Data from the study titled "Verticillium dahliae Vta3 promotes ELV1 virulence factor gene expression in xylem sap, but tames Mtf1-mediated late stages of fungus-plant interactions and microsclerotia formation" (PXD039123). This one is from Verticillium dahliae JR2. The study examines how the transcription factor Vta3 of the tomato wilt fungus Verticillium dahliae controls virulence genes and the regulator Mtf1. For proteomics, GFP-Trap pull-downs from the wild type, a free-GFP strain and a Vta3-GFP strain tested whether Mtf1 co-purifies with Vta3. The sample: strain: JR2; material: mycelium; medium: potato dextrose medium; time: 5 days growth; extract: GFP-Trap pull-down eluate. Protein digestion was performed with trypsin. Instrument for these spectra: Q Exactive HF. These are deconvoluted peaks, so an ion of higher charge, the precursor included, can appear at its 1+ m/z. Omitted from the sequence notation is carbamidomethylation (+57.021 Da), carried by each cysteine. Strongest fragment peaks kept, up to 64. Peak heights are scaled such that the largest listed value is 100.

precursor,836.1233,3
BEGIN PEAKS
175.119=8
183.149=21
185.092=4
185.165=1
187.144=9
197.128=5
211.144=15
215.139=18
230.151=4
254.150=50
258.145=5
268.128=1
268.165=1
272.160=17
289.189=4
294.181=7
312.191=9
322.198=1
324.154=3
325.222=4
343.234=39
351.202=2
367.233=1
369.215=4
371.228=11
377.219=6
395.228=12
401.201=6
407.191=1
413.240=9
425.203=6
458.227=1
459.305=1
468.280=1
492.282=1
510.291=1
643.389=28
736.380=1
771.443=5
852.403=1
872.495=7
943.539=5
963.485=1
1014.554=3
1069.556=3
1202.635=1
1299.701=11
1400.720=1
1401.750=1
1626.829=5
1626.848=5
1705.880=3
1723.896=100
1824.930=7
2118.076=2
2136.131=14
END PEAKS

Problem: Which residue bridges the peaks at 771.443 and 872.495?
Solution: Subtraction gives 101.052, which matches the residue mass of threonine (T) (101.048).

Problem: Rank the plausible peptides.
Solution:
1. ITGVPLTTPPETPSTAATQPSGVKR (prob. 0.99)

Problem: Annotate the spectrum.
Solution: 175.119 y_1, 459.305 y_4, 230.151 y_4^2, 643.389 y_6, 322.198 y_6^2, 771.443 y_7, 872.495 y_8, 943.539 y_9, 1202.635 y_12, 1299.701 y_13, 1626.848 y_16, 1723.896 y_17, 1824.930 y_18, 963.485 y_19^2, 2136.131 y_21, 215.139 b_2, 272.160 b_3, 371.228 b_4, 468.280 b_5, 377.219 y_7-18^2, 1705.880 y_17-18, 197.128 b_2-18, 254.150 b_3-18, 187.144 a_2, 343.234 a_4, 183.149 int PL-28, 185.092 int PS, 211.144 int PL, 258.145 int TGV, 294.181 int PLT-18, 312.191 int PLT, 324.154 int PPE, 367.233 int GVPL, 413.240 int PLTT, 425.203 int TPPE, 510.291 int PLTTP

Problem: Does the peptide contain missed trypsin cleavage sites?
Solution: It contains 1, located after K24.

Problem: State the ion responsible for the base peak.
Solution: The ion y_17 accounts for m/z 1723.896: the last 17 residues (PPETPSTAATQPSGVKR), charge 1+.